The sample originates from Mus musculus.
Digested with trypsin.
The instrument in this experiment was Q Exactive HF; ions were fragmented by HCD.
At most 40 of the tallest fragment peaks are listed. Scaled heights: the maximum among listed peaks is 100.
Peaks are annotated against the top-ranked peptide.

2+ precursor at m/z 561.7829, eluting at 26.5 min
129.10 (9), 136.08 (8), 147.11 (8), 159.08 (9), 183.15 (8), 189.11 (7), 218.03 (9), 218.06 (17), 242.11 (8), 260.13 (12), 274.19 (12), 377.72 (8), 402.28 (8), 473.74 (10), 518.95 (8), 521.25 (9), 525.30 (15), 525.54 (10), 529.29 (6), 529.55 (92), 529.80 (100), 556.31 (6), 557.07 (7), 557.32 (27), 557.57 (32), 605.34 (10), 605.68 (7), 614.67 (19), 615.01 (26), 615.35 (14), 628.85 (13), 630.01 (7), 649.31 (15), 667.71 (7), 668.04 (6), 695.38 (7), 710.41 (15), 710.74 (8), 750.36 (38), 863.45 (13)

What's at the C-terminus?
It is threonine (T).

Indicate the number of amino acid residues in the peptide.
10 residues in total.

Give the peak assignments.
{"y6": 750.36, "y5": 649.31, "y7": 863.45, "b3": 260.13, "y8-H2O(2+)": 473.74, "b2": 159.08, "y4": 521.25, "b3-H2O": 242.11}

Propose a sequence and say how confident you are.
TGTLTQNRMT
Probability: 0.99

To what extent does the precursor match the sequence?
The theoretical m/z is 561.7822, which gives an error of +1.2 ppm.

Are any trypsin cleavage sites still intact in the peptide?
Yes: after R8 (1 in all).

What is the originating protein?
Sodium/potassium-transporting ATPase subunit alpha-1 (Atp1a1, Q8VDN2), residues 378 to 387; number of other genes with the same peptide: 5.

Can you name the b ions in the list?
b2 and b3.